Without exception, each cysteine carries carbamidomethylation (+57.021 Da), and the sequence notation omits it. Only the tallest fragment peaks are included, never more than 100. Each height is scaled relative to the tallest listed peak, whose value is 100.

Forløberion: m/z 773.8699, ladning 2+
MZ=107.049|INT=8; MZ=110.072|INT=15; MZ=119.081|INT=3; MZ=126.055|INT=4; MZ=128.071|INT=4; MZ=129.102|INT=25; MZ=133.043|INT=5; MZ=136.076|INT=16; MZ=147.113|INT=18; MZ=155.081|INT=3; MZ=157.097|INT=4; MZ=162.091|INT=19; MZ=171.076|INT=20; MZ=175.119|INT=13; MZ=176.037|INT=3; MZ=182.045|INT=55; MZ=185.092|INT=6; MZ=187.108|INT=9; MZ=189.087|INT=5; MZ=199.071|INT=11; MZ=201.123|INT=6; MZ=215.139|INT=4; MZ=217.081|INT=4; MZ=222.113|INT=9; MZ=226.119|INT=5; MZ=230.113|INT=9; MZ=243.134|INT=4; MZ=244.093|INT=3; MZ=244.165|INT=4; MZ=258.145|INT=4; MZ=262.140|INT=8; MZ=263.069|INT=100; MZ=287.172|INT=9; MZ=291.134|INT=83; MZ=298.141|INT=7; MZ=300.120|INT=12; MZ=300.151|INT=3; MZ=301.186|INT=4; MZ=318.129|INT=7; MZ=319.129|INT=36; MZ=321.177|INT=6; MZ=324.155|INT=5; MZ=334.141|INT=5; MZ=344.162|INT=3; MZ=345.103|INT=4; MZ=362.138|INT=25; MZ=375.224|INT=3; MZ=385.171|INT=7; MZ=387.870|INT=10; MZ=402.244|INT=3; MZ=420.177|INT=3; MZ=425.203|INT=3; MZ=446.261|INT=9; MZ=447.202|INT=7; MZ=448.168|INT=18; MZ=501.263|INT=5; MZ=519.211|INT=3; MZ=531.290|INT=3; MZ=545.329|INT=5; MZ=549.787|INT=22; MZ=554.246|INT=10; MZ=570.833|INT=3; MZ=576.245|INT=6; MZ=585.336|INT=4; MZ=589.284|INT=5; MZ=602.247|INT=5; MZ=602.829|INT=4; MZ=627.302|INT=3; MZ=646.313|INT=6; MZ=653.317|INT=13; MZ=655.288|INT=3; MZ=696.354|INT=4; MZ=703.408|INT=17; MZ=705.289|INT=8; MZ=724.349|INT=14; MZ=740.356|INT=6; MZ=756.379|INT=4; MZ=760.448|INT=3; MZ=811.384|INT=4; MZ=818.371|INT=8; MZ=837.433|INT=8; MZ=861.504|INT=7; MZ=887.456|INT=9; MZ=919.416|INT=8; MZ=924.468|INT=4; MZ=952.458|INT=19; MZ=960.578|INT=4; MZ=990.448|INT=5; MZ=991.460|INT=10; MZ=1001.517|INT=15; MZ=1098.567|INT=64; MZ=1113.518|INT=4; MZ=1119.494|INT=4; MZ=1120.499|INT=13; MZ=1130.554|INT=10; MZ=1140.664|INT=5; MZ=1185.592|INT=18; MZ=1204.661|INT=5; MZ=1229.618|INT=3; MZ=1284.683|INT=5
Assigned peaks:
* 263.069 = b2
* 1098.567 = y10
* 362.138 = b3
* 129.102 = y1-H2O
* 549.787 = y10++
* 1185.592 = y11
* 147.113 = y1
* 1001.517 = y9
* 653.317 = int PPETEV
* 199.071 = b2-CH4SO
* 554.246 = int PPETE
* 446.261 = y4
* 262.140 = y2
* 298.141 = b3-CH4SO
* 385.171 = b4-CH4SO
* 545.329 = y5
* 324.155 = int PPE
* 334.141 = a3
* 501.263 = y9++
* 425.203 = int PPET
* 375.224 = y3
* 627.302 = int PETEVA
Peptide: DM(ox)VSPPETEVALDK
Est. probability: 0.99
Theoretical neutral mass: 1545.7232 Da; Error: +1.3 ppm; Share of listed intensity explained: 36%; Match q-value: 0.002; Protein match: Microtubule-associated protein (MAP4, A0A8C0P3H4); Protein positions: 611-624; Organism: Canis lupus; Neutral mass: 1545.725 Da; Order taken from the database: D1-M2, P6-E9

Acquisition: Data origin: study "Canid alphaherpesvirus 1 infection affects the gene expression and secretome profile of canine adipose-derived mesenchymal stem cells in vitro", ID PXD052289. Taxonomy: Canis lupus familiaris. Sample details: material: secretome (conditioned medium) of adipose-derived mesenchymal stem cells; medium: DMEM low glucose. Proteins were proteolysed with trypsin. Source instrument: Q Exactive Plus.